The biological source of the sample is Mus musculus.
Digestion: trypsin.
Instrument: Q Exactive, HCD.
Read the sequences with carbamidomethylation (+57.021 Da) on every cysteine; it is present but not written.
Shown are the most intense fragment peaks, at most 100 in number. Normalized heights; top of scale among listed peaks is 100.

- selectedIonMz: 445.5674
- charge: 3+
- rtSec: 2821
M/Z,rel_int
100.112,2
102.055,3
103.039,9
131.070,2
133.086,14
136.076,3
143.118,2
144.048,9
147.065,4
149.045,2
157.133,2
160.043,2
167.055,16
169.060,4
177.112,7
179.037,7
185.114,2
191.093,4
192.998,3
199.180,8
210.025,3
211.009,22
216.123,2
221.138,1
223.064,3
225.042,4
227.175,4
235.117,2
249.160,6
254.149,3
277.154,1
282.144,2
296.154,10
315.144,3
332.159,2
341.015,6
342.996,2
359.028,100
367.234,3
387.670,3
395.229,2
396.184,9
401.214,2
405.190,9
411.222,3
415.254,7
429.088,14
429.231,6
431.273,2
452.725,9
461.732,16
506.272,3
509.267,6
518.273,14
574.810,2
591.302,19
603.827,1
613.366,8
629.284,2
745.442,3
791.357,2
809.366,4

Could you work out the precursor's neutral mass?
Applying (m/z − 1.00728) × 3 yields 1333.680 Da.

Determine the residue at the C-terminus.
Lysine (K)

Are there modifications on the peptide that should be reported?
Yes, as follows: dioxidation on W6.

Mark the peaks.
102.055 (a1) | 169.060 (b2-H2O) | 282.144 (b3-H2O) | 296.154 (y4²⁺) | 395.229 (b4-H2O) | 405.190 (y5²⁺) | 431.273 (y3) | 461.732 (y6²⁺) | 518.273 (y7²⁺) | 574.810 (y8²⁺) | 591.302 (y4) | 809.366 (y5)

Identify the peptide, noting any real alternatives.
EGLLLW[Dioxidation]CQRK
Certainty: 0.90

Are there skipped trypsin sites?
1, namely after R9.

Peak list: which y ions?
y3, y4, y5, y6, y7 and y8.